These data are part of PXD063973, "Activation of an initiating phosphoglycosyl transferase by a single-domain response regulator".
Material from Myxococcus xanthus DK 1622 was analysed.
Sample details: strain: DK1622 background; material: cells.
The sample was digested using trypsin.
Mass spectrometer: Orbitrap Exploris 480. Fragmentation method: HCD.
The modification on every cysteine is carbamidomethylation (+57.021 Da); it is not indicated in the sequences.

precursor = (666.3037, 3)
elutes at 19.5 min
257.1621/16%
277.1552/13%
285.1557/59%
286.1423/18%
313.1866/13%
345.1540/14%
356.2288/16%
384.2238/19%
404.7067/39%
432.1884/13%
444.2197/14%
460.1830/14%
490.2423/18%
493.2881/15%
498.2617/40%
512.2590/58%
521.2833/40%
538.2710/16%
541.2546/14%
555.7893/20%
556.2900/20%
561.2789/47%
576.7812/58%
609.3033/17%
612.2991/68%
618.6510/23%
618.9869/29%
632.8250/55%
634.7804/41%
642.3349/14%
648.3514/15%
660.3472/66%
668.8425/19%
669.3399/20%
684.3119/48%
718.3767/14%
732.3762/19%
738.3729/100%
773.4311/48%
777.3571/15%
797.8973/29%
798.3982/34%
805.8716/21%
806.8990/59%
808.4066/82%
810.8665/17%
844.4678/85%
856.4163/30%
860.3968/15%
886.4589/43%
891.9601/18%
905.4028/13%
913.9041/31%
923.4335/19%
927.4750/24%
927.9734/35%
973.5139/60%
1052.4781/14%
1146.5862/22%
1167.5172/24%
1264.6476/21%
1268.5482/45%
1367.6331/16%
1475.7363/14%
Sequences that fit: {"AVDTGWVTDEDPAQHAER": "high, 99%"}
Molecular formula: C84H125N25O32
Calculated monoisotopic mass: 1995.8922 Da
Precursor mass error: -1.5 ppm
Bonds covered: 11 of 17
Explained peaks: 286.14 b(3)+, 345.15 internal TGW, 404.71 y(7)++, 460.18 internal DTGW, 512.26 y(4)+, 634.78 y(11)++, 684.31 y(12)++, 777.36 y(13)++, 805.87 y(14)++, 808.41 y(7)+, 905.40 y(16)-NH3++, 913.90 y(16)++, 923.43 y(8)+, 1052.48 y(9)+, 1167.52 y(10)+, 1268.55 y(11)+, 1367.63 y(12)+